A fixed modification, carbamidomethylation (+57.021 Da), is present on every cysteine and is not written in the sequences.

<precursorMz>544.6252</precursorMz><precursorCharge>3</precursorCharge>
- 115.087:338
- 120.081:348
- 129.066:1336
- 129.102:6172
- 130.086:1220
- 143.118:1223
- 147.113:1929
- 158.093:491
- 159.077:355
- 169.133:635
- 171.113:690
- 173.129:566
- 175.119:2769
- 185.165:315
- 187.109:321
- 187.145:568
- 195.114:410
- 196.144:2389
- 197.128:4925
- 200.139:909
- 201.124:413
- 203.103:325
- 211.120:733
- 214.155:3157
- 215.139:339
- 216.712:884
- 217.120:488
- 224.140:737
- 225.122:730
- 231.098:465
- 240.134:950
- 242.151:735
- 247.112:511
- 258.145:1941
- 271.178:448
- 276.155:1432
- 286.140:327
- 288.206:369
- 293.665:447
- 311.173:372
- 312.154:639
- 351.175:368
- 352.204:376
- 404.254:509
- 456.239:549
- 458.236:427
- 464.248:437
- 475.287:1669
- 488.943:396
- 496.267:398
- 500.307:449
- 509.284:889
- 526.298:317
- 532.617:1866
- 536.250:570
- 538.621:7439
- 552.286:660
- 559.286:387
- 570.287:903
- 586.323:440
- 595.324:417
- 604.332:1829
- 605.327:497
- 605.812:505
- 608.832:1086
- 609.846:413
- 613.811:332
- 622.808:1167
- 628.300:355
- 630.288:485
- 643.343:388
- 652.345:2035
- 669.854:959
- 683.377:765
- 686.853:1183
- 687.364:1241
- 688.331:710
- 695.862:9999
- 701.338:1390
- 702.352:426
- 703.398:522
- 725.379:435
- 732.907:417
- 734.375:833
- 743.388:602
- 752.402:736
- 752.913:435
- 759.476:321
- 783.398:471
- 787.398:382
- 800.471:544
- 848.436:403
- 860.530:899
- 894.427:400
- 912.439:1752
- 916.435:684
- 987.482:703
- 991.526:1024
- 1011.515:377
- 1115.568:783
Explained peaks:
* 147.113 = y1 +K
* 276.155 = y2 +E
* 404.254 = y3 +K
* 475.287 = y4 +A
* 604.332 = y5 +E
* 703.398 = y6 +V
* 352.204 = y6 2+
* 552.286 = y9 2+ +RDE
* 608.832 = y10 2+ +L
* 652.345 = y11 2+ +S
* 695.862 = y12 2+ +S
* 752.402 = y13 2+ +I
* 242.151 = b2 +QI
* 743.388 = b13 2+
* 129.102 = y1-H2O
* 130.086 = y1-NH3
* 258.145 = y2-H2O
* 586.323 = y5-H2O
* 293.665 = y5-H2O 2+
* 643.343 = y11-H2O 2+
* 686.853 = y12-H2O 2+
* 224.140 = b2-H2O
* 225.122 = b2-NH3
* 311.173 = b3-H2O
* 312.154 = b3-NH3
* 783.398 = b7-NH3
* 912.439 = b8-NH3
* 456.239 = b8-H2O 2+
* 1011.515 = b9-NH3
* 570.287 = b10-H2O 2+
* 605.812 = b11-H2O 2+
* 669.854 = b12-H2O 2+
* 734.375 = b13-H2O 2+
* 214.155 = a2
* 538.621 = p-H2O 3+
* 173.129 = int. IS-CO
* 200.139 = int. AK
* 201.124 = int. IS
Assignment: QISSLRDEVEAKEK - 99%
Monoisotopic mass: 1630.8526 Da | Precursor error: +0.7 ppm | Explained intensity: 56% | Cleavages seen: 11 of 13 | Protein: Kinesin-1 heavy chain (Kif5b, Q61768) | Position in protein: 715-728 | Neutral mass: 1630.854 Da | Stretches of unproven order: R6-E8

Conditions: Derived from Mus musculus. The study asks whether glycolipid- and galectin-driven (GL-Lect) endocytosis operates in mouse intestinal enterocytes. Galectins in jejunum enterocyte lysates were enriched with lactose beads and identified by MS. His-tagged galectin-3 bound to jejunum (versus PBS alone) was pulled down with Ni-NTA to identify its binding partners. Conditions of this sample: strain: C57BL/6; material: jejunum enterocytes. Enzyme: trypsin. The data were collected using HCD fragmentation.